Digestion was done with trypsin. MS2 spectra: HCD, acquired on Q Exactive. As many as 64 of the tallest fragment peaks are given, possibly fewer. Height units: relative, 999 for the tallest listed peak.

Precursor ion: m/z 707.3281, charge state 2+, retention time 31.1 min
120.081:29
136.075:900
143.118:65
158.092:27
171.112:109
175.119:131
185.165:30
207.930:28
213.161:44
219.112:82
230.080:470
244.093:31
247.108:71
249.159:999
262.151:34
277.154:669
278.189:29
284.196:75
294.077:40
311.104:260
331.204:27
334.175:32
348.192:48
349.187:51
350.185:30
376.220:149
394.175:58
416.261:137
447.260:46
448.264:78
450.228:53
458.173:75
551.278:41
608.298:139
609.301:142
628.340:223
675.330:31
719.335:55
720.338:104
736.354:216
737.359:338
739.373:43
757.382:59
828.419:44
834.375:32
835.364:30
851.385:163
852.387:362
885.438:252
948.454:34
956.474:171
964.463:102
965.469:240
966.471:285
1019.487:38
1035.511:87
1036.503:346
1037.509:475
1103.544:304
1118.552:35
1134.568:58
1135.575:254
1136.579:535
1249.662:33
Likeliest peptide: YM(ox)FAGAEPDIQR, 0.99
Modifications: oxidation on M2 | Formula: C62H92N16O20S | Calculated mass: 1412.6395 Da | Precursor error: +1.6 ppm | Matched intensity: 28% | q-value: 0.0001 | Precursor neutral mass: 1412.642 Da | Order taken from the database: Y1-M2, P8-D9, I10-Q11
Peaks accounted for: 175.119 = y1 | 416.261 = y3 | 628.340 = y5 | 757.382 = y6 | 828.419 = y7 | 885.438 = y8 | 956.474 = y9 | 1103.544 = y10 | 311.104 = b2 | 458.173 = b3 | 158.092 = y1-NH3 | 739.373 = y6-H2O | 247.108 = b2-CH4SO | 394.175 = b3-CH4SO | 675.330 = prec-CH4SO(2+) | 120.081 = imm F | 136.075 = imm Y